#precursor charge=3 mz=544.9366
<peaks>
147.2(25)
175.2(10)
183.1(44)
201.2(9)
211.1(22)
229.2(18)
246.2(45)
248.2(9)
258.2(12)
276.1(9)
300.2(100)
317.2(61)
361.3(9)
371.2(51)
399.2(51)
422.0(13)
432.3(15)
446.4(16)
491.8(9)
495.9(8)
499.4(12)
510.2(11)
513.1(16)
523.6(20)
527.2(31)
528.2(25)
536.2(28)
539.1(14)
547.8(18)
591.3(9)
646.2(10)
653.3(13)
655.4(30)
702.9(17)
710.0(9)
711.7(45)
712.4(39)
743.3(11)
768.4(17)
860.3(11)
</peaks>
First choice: PILGASPHHSSSGEEK (firm, 99%)
Modified residues: none; Theoretical neutral mass: 1631.7903 Da; Explained intensity: 28%; Cleavages seen: 8 of 15; Protein: Rab11 family-interacting protein 5 (RAB11FIP5, Q9BXF6); Protein positions: 489-504; Specificity: one end was not made by the enzyme; Order not shown by the fragments: G4-A5, P7-H8, H9-E14
Peak labels: y_1 at 147.2, y_2 at 276.1, y_8 at 860.3, y_10(2+) at 547.8, y_11(2+) at 591.3, y_13(2+) at 655.4, y_14(2+) at 711.7, y_15(2+) at 768.4, b_2 at 211.1, y_2-18 at 258.2, a_2 at 183.1, y_9(2+) or b_10(2+) at 499.4

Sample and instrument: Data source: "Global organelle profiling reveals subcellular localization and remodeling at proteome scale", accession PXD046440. Organisms in this study: Homo sapiens and Human coronavirus OC43. Experimental condition: strain: HEK293; material: cells. Digestion: trypsin. MS2 spectra: HCD, acquired on Orbitrap Fusion Lumos. Fragment m/z values are accurate only to about 0.5.